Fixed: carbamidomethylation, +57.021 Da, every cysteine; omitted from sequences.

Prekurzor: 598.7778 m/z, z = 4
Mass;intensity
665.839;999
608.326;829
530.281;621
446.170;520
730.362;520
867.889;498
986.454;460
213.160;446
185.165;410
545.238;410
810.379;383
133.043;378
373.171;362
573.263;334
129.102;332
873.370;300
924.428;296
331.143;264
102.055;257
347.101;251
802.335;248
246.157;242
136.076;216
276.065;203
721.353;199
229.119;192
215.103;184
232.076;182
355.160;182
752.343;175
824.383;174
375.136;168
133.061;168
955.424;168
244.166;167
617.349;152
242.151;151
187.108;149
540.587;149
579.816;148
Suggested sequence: VDCAVLDCEDGVAENKKNEAR
Reliability: high, 99%
Alternatives: none found
Modified residues: only the fixed ones | Monoisotopic mass: 2391.0795 Da | Precursor mass error: +1.1 ppm | Intensity explained: 71% | Cleavages seen: 12 of 20 | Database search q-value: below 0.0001 | Species: Mus musculus | Precursor neutral mass: 2391.082 Da | Order not shown by the fragments: V1-D2, A13-E19, A20-R21
Peak identities: 102.055 is Imm-E; 133.043 is Imm-C(cam); 185.165 is VL-28 internal; 187.108 is a2; 213.160 is VL internal; 215.103 is b2; 229.119 is LD internal; 232.076 is CA internal; 246.157 is y2; 276.065 is DC internal; 331.143 is CAV internal; 347.101 is DCA internal; 375.136 is b3; 446.170 is b4; 530.281 is y9^2; 540.587 is y14^3; 545.238 is b5; 579.816 is y10^2; 608.326 is y11^2; 665.839 is y12^2; 721.353 is y13-18^2; 730.362 is y13^2; 810.379 is y14^2; 867.889 is y15^2; 924.428 is y16^2

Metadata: The sample originates from Mus musculus. The digesting enzyme was trypsin. MS instrument: Q Exactive HF-X | fragmentation: HCD.